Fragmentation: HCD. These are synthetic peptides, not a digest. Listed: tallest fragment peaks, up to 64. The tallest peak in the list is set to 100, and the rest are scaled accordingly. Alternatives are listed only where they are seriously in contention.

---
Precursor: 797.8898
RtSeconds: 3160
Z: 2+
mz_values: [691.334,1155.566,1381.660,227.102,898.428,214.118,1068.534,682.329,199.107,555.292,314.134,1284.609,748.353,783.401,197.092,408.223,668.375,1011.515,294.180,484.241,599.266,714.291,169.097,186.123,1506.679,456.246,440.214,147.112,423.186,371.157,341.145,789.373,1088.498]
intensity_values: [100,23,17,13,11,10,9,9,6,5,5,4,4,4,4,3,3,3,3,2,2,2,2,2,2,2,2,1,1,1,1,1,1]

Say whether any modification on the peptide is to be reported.
No, none.

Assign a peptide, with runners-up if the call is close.
VNPESGIDDIFNFK 0.99

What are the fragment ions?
[(147.112, "y1 +K"), (294.180, "y2 +F"), (408.223, "y3 +N"), (555.292, "y4 +F"), (668.375, "y5 +I"), (783.401, "y6 +D"), (898.428, "y7 +D"), (1011.515, "y8 +I"), (1068.534, "y9 +G"), (1155.566, "y10 +S"), (1284.609, "y11 +E"), (1381.660, "y12 +P"), (691.334, "y12++"), (748.353, "y13++ +N"), (214.118, "b2 +VN"), (440.214, "b4 +PE"), (682.329, "y12-H2O++"), (197.092, "b2-NH3"), (423.186, "b4-NH3"), (186.123, "a2"), (789.373, "precursor-NH3++"), (199.107, "internal PE-CO"), (227.102, "internal PE"), (314.134, "internal PES"), (341.145, "internal NPE"), (371.157, "internal PESG"), (484.241, "internal PESGI"), (599.266, "internal PESGID")]

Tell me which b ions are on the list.
b2 and b4.

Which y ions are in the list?
y1, y2, y3, y4, y5, y6, y7, y8, y9, y10, y11, y12 and y13.

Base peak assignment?
That peak, m/z 691.334, is y12++: the last 12 residues (PESGIDDIFNFK), charge 2+.